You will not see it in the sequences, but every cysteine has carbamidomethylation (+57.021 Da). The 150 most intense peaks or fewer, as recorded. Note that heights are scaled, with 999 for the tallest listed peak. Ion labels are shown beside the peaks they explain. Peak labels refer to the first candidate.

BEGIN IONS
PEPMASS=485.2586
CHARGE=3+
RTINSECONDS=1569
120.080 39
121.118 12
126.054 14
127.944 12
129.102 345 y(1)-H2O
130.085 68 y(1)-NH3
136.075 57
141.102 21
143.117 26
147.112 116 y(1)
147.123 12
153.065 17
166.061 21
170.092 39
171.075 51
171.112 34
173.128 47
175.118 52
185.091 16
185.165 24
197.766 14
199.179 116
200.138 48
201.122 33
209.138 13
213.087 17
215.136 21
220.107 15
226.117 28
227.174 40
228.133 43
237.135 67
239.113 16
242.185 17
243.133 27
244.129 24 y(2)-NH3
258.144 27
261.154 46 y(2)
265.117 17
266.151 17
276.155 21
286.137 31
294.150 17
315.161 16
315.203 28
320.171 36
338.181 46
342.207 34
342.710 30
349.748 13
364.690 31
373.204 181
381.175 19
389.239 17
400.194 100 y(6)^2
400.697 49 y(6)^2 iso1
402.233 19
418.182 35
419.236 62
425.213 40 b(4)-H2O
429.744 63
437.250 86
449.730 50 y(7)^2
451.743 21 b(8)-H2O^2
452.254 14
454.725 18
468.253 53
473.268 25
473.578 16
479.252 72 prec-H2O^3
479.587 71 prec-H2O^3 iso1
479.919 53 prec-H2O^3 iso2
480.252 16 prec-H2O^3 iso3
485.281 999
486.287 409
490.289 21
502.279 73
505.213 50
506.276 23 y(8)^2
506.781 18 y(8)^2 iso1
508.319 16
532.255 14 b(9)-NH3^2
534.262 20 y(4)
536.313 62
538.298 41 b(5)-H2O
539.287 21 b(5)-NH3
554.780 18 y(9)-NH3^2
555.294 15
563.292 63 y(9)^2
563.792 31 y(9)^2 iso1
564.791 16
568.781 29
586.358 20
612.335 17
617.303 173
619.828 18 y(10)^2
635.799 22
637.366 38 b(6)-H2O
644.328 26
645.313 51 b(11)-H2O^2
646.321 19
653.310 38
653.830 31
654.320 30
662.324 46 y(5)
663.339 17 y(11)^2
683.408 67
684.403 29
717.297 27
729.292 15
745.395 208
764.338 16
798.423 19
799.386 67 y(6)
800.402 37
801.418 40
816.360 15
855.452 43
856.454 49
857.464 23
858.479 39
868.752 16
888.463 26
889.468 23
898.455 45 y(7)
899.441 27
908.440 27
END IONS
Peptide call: QSLNIVHQCLNK, 99%
Molecular formula: C61H104N20O19S; Observed mass: 1452.754 Da

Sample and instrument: The origin of the sample is Caenorhabditis elegans. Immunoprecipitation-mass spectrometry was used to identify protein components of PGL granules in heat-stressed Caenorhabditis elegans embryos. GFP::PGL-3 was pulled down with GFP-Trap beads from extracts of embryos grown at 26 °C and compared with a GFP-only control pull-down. Embryo extracts incubated with GFP-Trap beads, washed, boiled in SDS buffer, SDS-PAGE and in-gel digestion; nanoLC (C18, 73-min gradient) on Orbitrap Exploris 480 with FAIMS Pro (CV -45/-65), DDA, label-free quantification. Sample conditions: material: embryos; treatment: heat stress (26 °C); extract: GFP-Trap immunoprecipitation. Digestion of the proteins employed trypsin. Fragment spectra were generated by HCD and measured on Orbitrap Exploris 480.